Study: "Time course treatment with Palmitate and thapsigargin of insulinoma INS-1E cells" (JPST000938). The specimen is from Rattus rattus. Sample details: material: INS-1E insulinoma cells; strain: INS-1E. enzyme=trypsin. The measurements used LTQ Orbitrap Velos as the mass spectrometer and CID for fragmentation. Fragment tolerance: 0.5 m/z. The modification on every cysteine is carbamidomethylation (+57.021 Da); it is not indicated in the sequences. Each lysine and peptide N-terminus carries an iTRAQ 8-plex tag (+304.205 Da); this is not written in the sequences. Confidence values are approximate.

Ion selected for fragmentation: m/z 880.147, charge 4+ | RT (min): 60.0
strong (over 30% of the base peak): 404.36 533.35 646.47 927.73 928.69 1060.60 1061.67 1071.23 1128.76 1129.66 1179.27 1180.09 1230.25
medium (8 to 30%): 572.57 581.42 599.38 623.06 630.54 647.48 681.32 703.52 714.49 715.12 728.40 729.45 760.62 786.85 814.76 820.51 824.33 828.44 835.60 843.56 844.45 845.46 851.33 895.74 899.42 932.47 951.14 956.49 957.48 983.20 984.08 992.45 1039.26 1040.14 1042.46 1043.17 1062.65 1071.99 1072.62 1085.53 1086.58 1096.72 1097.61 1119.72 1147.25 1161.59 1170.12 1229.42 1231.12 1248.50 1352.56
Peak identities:
| m/z | ion |
|---|---|
| 927.73 | y14^2 |
| 1128.76 | y18^2 |
| 533.35 | b2 |
| 1179.27 | y19^2 |
| 1071.23 | y17^2 |
| 646.47 | b3 |
| 1060.60 | b8 |
| 404.36 | b1 |
| 1061.67 | b8 iso1 |
| 728.40 | y5 |
| 932.47 | b7 |
| 956.49 | y7 |
| 703.52 | b4 |
| 1042.46 | y16^2 |
| 581.42 | y4-H2O or b9^2 |
| 1085.53 | y8 |
| 1229.42 | y20^2 |
| 760.62 | b5 |
| 1086.58 | y8 iso1 |
| 599.38 | y4 |
| 647.48 | b3 iso1 |
| 835.60 | y12^2 |
| 729.45 | y5 iso1 |
| 1161.59 | b9 |
| 957.48 | y7 iso1 |
| 1248.50 | y9 |
Peptide candidates:
1) VEIGGDGQTTDGTEPSHM(ox)HYELDENYFR [99%]
Chemical formula: C143[13C]7H221N40[15N]O55S
Share of listed intensity explained: 52%
Bond coverage: 18 of 27
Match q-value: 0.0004
From protein: Galactocerebrosidase (Galc, G3V6H1)